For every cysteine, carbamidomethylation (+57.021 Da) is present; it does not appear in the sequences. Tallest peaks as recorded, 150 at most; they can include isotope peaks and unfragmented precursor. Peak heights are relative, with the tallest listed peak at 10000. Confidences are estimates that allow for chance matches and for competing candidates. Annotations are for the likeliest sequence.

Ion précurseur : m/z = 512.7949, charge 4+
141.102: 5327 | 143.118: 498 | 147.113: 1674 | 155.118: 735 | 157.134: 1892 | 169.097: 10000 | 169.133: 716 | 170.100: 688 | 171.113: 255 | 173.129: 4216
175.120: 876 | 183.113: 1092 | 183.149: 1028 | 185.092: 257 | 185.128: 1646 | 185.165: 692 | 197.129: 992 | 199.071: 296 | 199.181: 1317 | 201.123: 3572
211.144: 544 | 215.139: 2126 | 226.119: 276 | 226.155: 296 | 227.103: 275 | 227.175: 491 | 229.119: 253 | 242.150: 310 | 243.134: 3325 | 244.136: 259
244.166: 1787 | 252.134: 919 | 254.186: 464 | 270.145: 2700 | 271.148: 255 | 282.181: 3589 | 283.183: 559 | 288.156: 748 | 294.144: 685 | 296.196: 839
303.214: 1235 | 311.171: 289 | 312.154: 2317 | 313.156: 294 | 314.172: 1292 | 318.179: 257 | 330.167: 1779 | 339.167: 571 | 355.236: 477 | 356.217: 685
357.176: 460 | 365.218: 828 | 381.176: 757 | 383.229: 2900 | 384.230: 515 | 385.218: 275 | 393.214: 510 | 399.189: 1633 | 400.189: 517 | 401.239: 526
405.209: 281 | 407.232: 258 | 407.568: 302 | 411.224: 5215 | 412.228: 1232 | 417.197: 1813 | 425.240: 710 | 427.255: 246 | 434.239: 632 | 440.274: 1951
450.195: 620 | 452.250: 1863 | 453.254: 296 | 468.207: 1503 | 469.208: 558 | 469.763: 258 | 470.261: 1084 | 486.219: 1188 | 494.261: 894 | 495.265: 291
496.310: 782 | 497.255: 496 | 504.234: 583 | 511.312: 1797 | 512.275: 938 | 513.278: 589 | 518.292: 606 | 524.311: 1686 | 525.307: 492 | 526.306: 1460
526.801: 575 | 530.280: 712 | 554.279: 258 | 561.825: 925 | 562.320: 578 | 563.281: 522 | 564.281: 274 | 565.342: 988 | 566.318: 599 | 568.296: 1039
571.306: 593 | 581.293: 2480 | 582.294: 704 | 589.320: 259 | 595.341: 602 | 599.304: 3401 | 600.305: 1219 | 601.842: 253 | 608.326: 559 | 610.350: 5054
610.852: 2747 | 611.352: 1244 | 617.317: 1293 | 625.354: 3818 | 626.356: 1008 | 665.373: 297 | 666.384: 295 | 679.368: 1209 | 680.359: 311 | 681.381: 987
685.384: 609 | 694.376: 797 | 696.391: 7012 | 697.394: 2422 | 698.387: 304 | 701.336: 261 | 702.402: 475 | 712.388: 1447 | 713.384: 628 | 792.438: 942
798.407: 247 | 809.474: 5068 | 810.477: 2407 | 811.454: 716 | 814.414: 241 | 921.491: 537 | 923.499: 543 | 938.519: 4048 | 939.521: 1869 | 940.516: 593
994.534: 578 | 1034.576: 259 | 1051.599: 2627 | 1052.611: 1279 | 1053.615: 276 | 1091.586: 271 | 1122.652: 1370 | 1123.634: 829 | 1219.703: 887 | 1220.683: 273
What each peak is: 141.102: internal PA-CO, 147.113: y1, 157.134: internal AL-CO, 169.097: internal PA, 169.133: internal VP-CO, 170.100: internal PA M+1, 173.129: a2, 183.113: b2-H2O, 185.128: internal AL, 197.129: internal VP, 201.123: b2, 215.139: internal IQ[Deamidated]-CO, 243.134: internal IQ[Deamidated], 244.136: internal IQ[Deamidated] M+1, 270.145: b3-H2O, 271.148: b3-H2O M+1, 282.181: internal PAL, 283.183: internal PAL M+1, 288.156: b3, 303.214: y2, 312.154: internal SIQ[Deamidated]-H2O, 313.156: internal SIQ[Deamidated]-H2O M+1, 314.172: internal ALE, 330.167: internal SIQ[Deamidated], 356.217: internal LEI, 383.229: b4-H2O, 384.230: b4-H2O M+1, 401.239: b4, 407.232: y11 3+, 407.568: y11 3+ M+1, 411.224: internal PALE, 412.228: internal PALE M+1, 417.197: internal SSIQ[Deamidated], 427.255: internal ALEI, 440.274: y3, 469.763: y8 2+, 524.311: internal PALEI, 526.306: y9 2+, 530.280: b5, 561.825: y10 2+, 589.320: a6, 599.304: b6-H2O, 600.305: b6-H2O M+1, 601.842: y11-NH3 2+, 608.326: y5-NH3, 610.350: y11 2+, 610.852: y11 2+ M+1, 611.352: y11 2+ M+2, 617.317: b6, 625.354: y5, 626.356: y5 M+1, 679.368: y6-NH3, 696.391: y6, 697.394: y6 M+1, 712.388: b7-H2O, 809.474: y7, 810.477: y7 M+1, 811.454: b8-H2O, 921.491: y8-NH3, 938.519: y8, 939.521: y8 M+1, 940.516: y8 M+2, 1034.576: y9-NH3, 1051.599: y9, 1052.611: y9 M+1, 1053.615: y9 M+2, 1122.652: y10, 1219.703: y11
First choice: ISSIQ[Deamidated]SIVPALEIANAHRK
ID confidence: 99%
Modifications: deamidation on Q5
Theoretical neutral mass: 2047.1426 Da
Matched intensity: 70%
Bonds covered: 15 of 18
Protein match: 60 kDa heat shock protein, mitochondrial (HSPD1, P10809)
Position in protein: 251-269

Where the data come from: Sample origin: Homo sapiens. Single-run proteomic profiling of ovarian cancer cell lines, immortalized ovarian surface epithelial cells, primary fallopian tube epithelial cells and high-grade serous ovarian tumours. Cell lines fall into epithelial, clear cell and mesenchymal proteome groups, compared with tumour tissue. Conditions of this sample: material: cell line; strain: HEYA8. Digestion protease: trypsin. Peptide fragmentation: HCD.